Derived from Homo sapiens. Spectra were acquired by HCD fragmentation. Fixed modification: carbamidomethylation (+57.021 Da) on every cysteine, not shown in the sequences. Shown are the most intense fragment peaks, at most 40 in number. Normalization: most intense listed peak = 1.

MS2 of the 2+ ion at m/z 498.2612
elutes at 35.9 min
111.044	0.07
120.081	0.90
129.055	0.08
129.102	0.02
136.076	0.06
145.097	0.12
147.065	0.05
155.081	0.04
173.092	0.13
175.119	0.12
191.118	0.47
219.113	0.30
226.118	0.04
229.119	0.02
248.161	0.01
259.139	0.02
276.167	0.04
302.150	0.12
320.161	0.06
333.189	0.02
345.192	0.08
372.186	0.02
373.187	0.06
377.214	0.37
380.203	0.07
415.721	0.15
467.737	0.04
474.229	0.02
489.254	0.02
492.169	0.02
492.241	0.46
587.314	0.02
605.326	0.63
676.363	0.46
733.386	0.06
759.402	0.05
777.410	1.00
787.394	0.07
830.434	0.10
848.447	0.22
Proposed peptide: FATALDTTR 99%
Theoretical neutral mass: 994.5084 Da
Precursor mass error: -0.5 ppm
Bond coverage: 8 of 8
Residues the ladder does not order: none
Identified fragments: y_7 777.410 | immonium F 120.081 | y_5 605.326 | a_2 191.118 | y_6 676.363 | y_4 492.241 | y_3 377.214 | b_2 219.113 | y_8 848.447 | y_8-H2O^2+ 415.721 | int AT 173.092 | int AT-CO 145.097 | b_3-H2O 302.150 | y_1 175.119 | y_8-H2O 830.434 | y_7-H2O^2+ 380.203 | b_3 320.161 | b_4-H2O 373.187 | y_7-H2O 759.402 | int AT-H2O 155.081 | y_2 276.167 | y_2-NH3 259.139 | y_4-H2O 474.229 | parent-H2O^2+ 489.254 | int LD 229.119 | y_5-H2O 587.314